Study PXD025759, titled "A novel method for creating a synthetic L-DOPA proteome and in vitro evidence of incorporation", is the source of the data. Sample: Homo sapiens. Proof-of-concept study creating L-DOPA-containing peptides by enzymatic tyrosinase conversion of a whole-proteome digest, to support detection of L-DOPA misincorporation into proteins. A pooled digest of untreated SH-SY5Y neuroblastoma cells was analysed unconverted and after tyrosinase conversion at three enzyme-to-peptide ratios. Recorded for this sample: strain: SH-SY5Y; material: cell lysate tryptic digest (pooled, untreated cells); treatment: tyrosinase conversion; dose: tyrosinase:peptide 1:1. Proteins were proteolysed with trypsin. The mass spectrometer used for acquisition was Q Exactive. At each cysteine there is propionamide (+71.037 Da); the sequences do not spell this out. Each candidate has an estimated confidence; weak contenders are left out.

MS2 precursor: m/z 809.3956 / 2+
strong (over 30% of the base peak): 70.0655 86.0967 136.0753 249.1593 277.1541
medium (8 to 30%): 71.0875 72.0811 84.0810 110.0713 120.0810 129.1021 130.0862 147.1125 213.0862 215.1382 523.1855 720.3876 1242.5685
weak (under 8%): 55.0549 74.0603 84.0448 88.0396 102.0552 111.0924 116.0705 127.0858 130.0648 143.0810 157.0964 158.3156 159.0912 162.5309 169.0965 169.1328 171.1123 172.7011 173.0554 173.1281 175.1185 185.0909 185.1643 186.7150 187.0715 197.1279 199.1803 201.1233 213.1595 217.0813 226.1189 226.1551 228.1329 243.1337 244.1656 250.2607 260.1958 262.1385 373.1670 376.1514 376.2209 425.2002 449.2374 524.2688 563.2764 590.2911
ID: YIVPDYM(ox)PVVYDK - 0.99
Monoisotopic mass: 1616.7796 Da; Intensity explained: 80%; Cleavages seen: 7 of 12; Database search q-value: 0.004; Protein's organism: Homo sapiens; Residues the ladder does not order: Y1-I2, P4-M7, P8-V9
Peak labels: 70.0655 is immonium P, 72.0811 is immonium V, 84.0810 is immonium K-NH3, 86.0967 is immonium L/I, 88.0396 is immonium D, 129.1021 is y1-H2O, 130.0862 is y1-NH3, 136.0753 is immonium Y, 147.1125 is y1, 169.1328 is internal VP-CO, 185.0909 is internal PD-CO, 185.1643 is internal IV-CO, 197.1279 is internal VP, 213.0862 is internal PD, 213.1595 is internal IV, 249.1593 is a2, 262.1385 is y2, 277.1541 is b2, 376.1514 is internal PDY, 376.2209 is b3, 425.2002 is y3, 523.1855 is internal PDYM(ox), 524.2688 is y4, 720.3876 is y6, 1242.5685 is y10